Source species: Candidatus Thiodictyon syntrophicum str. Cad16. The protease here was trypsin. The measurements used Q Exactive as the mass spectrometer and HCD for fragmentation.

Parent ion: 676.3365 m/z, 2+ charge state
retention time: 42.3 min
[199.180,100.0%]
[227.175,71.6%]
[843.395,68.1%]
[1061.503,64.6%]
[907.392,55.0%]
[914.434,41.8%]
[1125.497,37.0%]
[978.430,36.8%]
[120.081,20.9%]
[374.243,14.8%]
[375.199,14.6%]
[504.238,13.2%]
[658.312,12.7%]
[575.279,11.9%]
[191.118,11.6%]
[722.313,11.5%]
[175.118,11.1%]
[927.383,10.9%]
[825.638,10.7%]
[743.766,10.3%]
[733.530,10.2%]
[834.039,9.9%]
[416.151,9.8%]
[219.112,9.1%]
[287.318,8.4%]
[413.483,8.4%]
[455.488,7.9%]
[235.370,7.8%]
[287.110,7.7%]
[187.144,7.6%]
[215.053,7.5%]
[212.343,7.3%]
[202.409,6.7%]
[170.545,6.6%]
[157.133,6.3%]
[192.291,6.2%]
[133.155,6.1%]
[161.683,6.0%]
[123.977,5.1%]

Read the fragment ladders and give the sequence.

Precursor: m/z 676.3365; charge: 2+; neutral mass: 1350.658 Da.

With water plus a proton (19.018) as the starting point, the y ladder from the C-terminus reads:
y1 175.118: +156.100 = R
y3 375.199: +200.081 = tentatively A + E, or C + P, order unknown
y4 504.238: +129.039 = E
y5 575.279: +71.041 = A
y6 722.313: +147.034 = M(+15.99)
y8 907.392: +185.079 = tentatively A + N, or G + Q, order unknown
y9 978.430: +71.038 = A
y10 1125.497: +147.067 = F
Between the last y ion and the whole peptide (MH+): 226.17 = possibly L/I + L/I

Series: b; read from: N-terminus; start: a proton (1.007):
b2 227.175: +226.168 = possibly L/I + L/I
b3 374.243: +147.068 = F

So far the sequence reads [226.168 Da]FA[185.079 Da]M(+15.99)AE[200.081 Da]R, with masses in place of the unread parts.

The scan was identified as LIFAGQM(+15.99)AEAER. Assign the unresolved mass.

The gap of 226.168 is LI, calculated 226.168.
The gap of 185.079 is GQ, calculated 185.080.
The gap of 200.081 is AE, calculated 200.080.
Total: 1350.660 Da calculated, 1350.658 Da from the precursor.

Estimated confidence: very strong, 99%
Peaks accounted for:
199.180  a2+
227.175  b2+
843.395  y8-CH4SO+
1061.503  y10-CH4SO+
907.392  y8+
914.434  y9-CH4SO+
1125.497  y10+
978.430  y9+
120.081  Imm-F
374.243  b3+
375.199  y3+
504.238  y4+
658.312  y6-CH4SO+
575.279  y5+
191.118  FA-CO internal
722.313  y6+
175.118  y1+
219.112  FA internal